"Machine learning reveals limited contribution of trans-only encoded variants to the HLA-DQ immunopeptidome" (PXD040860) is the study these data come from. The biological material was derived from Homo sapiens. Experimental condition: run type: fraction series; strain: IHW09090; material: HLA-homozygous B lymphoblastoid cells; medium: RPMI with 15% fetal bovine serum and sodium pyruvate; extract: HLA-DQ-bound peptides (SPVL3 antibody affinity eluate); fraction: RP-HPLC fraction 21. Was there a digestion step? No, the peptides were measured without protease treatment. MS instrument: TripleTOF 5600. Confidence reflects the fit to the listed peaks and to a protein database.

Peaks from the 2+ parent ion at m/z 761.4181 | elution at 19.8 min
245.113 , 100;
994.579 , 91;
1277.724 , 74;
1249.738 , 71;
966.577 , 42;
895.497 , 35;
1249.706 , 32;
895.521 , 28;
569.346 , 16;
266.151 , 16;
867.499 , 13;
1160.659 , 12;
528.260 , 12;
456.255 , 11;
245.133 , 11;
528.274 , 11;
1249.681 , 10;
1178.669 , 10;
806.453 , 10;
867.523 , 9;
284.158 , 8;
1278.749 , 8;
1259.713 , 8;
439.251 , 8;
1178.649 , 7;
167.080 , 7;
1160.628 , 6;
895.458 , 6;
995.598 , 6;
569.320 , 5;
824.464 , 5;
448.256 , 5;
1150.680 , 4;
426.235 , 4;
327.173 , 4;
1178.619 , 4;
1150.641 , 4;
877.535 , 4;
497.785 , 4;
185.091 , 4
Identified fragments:
| m/z | ion |
|---|---|
| 245.11 | y2 |
| 528.26 | y5 |
| 456.26 | b4 |
| 569.35 | b5 |
| 824.46 | b8 |
| 895.50 | b9 |
| 448.26 | b9^2 |
| 994.58 | b10 |
| 497.79 | b10^2 |
| 1178.65 | b12 |
| 1277.72 | b13 |
| 806.45 | b8-H2O |
| 439.25 | b9-H2O^2 |
| 1160.63 | b12-H2O |
| 1259.71 | b13-H2O |
| 867.50 | a9 |
| 966.58 | a10 |
| 167.08 | int PS-H2O |
| 185.09 | int PS |
| 266.15 | int VPS-H2O |
| 284.16 | int VPS |
| 426.24 | int PGTAV |
Ranked matches:
* ARVELPGTAVPSVPE, 99%
Modified residues: none | Precursor mass error: +1.2 ppm | Explained intensity: 67% | Cleavages seen: 7 of 14 | Source protein: Solute carrier family 12 member 2 (SLC12A2, P55011) | Taxon: Homo sapiens